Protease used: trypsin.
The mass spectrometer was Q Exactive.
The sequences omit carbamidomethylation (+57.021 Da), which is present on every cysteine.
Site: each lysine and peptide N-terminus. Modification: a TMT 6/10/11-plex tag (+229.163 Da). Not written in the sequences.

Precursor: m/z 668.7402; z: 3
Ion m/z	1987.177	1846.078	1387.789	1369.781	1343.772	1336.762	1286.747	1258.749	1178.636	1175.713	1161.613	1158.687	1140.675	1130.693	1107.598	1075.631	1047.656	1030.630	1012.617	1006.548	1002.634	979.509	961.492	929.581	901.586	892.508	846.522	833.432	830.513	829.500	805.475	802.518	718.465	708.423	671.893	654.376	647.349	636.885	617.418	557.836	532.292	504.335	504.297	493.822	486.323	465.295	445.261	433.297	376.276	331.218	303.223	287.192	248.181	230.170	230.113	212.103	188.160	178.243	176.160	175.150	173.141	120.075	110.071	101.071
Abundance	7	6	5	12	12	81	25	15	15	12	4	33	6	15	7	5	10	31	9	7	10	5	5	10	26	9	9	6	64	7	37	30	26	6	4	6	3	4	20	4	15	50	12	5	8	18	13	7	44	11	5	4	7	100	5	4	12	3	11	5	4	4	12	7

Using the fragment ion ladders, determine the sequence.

Precursor record: m/z 668.7402 | charge 3+ | neutral mass 2003.199 Da.

Take water plus a proton (19.018) as the start and read the y series from the C-terminus:
y1 376.276: +357.258 = K(+229.16)
y2 504.335: +128.059 = Q
y3 617.418: +113.083 = L/I
y4 718.465: +101.047 = T
y5 846.522: +128.057 = Q
y7 1075.631: +229.109 = a gap (could be Q + T, in either order)
Spacing between the final y ion and MH+: 928.58 = a gap (residues unknown)

b series | from N-terminus | start H+ (1.007):
b1 287.192: +286.185 = G with the terminal +229.16
b(n) 830.513: +543.321 = a gap (could be K(+229.16) + W, in either order)
b(n) 929.581: +99.068 = V
b(n) 1030.630: +101.049 = T
b(n) 1158.687: +128.057 = Q
b(n) 1286.747: +128.060 = Q
b(n) 1387.789: +101.042 = T
From the final b ion to the whole peptide (MH+ minus water): 598.41 = a gap (residues unknown)

Partial sequence: G[gap 543.321]VTQQTLQK. Any L could be I.

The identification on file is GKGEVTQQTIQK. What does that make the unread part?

543.321 = K[TMT6plex]GE (calculated 543.322)
Calculated mass 2003.198 Da; observed 2003.199 Da.

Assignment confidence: 0.99
Fragment assignments: 376.28: y_1, 504.34: y_2, 617.42: y_3, 718.47: y_4, 846.52: y_5, 1075.63: y_7, 287.19: b_1, 830.51: b_4, 929.58: b_5, 465.30: b_5++, 1030.63: b_6, 1158.69: b_7, 1286.75: b_8, 1387.79: b_9, 486.32: y_2-H2O, 829.50: y_5-NH3, 1012.62: b_6-H2O, 1140.68: b_7-H2O, 1369.78: b_9-H2O, 802.52: a_4, 901.59: a_5, 1002.63: a_6, 1130.69: a_7, 1258.75: a_8, 101.07: imm(Q), 230.17: cleaved tag